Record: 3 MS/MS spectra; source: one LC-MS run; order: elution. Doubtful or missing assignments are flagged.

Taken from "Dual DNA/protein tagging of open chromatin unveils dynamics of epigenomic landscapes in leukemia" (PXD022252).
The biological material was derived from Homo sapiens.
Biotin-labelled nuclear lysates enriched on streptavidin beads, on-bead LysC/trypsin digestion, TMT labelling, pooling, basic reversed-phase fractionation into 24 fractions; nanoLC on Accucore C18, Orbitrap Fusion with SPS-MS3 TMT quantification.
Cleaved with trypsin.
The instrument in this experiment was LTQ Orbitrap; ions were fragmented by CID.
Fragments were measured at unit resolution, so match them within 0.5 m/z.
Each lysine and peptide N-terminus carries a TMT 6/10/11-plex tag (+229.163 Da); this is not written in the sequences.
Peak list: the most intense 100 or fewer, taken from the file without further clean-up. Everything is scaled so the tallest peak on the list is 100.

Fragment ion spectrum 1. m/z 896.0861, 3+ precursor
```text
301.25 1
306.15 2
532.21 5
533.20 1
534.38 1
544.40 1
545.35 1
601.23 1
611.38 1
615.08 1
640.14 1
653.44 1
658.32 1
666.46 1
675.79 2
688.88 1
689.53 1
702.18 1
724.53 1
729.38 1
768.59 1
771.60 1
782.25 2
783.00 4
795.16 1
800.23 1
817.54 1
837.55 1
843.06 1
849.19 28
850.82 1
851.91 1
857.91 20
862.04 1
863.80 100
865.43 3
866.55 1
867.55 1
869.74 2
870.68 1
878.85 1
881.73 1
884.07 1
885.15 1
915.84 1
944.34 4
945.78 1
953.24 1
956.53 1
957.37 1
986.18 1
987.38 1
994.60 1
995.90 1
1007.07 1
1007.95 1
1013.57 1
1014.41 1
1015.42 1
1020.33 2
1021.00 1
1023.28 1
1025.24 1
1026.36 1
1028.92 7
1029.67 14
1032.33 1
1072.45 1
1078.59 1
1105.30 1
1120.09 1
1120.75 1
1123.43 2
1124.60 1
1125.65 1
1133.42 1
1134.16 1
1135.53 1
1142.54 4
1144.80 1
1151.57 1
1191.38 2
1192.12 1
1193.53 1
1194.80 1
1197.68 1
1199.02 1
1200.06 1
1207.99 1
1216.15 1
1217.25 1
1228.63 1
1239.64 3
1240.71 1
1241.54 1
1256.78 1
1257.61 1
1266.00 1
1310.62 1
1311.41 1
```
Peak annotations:
| m/z | ion |
|---|---|
| 532.21 | y4 |
| 1239.64 | b11 |
| 944.34 | b17(2+) |
| 675.79 | y12-H3PO4(2+) |
| 1028.92 | b19-H3PO4(2+) |
| 1142.54 | b21-H3PO4(2+) |
| 863.80 | precursor-H3PO4(3+) |
| 533.20 | y4 iso1 |
| 1240.71 | b11 iso1 |
Best match: ANEAGGQVGPEAPRPPETS[+79.9663]PEMR (prob. 80%); or something else (prob. 20%)

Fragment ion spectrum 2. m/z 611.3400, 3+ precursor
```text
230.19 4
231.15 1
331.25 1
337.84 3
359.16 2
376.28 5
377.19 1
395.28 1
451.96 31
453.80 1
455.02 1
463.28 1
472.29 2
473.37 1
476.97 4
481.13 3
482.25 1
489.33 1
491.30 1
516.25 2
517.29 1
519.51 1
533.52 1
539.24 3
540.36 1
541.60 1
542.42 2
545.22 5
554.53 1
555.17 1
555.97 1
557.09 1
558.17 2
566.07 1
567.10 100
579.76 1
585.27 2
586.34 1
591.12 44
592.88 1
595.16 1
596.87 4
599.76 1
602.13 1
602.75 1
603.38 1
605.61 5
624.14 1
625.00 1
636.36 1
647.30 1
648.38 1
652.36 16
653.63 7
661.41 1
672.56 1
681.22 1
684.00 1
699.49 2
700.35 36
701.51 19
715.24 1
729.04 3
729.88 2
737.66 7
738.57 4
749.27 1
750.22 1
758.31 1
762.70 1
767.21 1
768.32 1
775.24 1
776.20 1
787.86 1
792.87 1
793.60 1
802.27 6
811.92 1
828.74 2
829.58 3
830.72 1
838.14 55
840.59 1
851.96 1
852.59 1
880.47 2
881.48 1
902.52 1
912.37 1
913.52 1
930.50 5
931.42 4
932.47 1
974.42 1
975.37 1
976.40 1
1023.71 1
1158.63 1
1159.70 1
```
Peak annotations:
| m/z | ion |
|---|---|
| 376.28 | y1 |
| 539.24 | y2 |
| 652.36 | y3 |
| 451.96 | y5(2+) |
| 567.10 | y7(2+) |
| 737.66 | y10(2+) |
| 472.29 | b2 |
| 585.27 | b3 |
| 700.35 | b4 |
| 930.50 | b6 |
| 591.12 | b8(2+) |
| 605.61 | precursor-H2O(3+) |
| 377.19 | y1 iso1 |
| 473.37 | b2 iso1 |
| 540.36 | y2 iso1 |
| 586.34 | b3 iso1 |
| 701.51 | b4 iso1 |
| 931.42 | b6 iso1 |
Best match: ELLDTELDLYK with a sodium ion in place of a proton (+21.982 Da); the site is not settled (prob. 90%)

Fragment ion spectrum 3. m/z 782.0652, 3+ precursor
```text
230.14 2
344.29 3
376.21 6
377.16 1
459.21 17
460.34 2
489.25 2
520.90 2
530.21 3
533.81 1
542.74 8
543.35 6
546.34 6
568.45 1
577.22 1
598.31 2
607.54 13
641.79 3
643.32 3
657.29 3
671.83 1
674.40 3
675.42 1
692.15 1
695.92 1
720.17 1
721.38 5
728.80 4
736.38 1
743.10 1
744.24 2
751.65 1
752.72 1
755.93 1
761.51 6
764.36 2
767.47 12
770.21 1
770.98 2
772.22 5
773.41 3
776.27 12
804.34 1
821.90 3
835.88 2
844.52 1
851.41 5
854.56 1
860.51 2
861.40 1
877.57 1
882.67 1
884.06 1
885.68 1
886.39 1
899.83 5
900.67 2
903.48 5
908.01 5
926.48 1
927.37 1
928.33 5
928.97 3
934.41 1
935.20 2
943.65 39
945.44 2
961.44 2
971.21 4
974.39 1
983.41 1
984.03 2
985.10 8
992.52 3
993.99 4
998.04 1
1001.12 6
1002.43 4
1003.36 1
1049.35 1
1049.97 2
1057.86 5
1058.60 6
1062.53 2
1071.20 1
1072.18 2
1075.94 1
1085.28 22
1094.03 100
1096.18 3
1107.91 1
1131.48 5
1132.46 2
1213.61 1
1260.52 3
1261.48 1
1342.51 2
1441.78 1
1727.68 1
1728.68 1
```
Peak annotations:
| m/z | ion |
|---|---|
| 376.21 | y1 |
| 546.34 | y3 |
| 674.40 | y4 |
| 860.51 | y5 |
| 1213.61 | y8 |
| 607.54 | y8(2+) |
| 1342.51 | y9 |
| 721.38 | y10(2+) |
| 851.41 | y12(2+) |
| 908.01 | y13(2+) |
| 943.65 | y14(2+) |
| 1001.12 | y15(2+) |
| 344.29 | b1 |
| 459.21 | b2 |
| 530.21 | b3 |
| 643.32 | b4 |
| 772.22 | b5 |
| 903.48 | b6 |
| 1002.43 | b7 |
| 1131.48 | b8 |
| 641.79 | b9(2+) |
| 835.88 | b12(2+) |
| 899.83 | b13(2+) |
| 928.33 | b14(2+) |
| 985.10 | b15(2+) |
| 657.29 | y4-NH3 |
| 776.27 | precursor-H2O(3+) |
| 377.16 | y1 iso1 |
| 460.34 | b2 iso1 |
| 675.42 | y4 iso1 |
| 773.41 | b5 iso1 |
| 861.40 | y5 iso1 |
| 1003.36 | b7 iso1 |
| 1132.46 | b8 iso1 |
Best match: NDALEMVEETTWQGLK plus a sodium ion in place of a proton (+21.982 Da), site not determined (prob. 90%)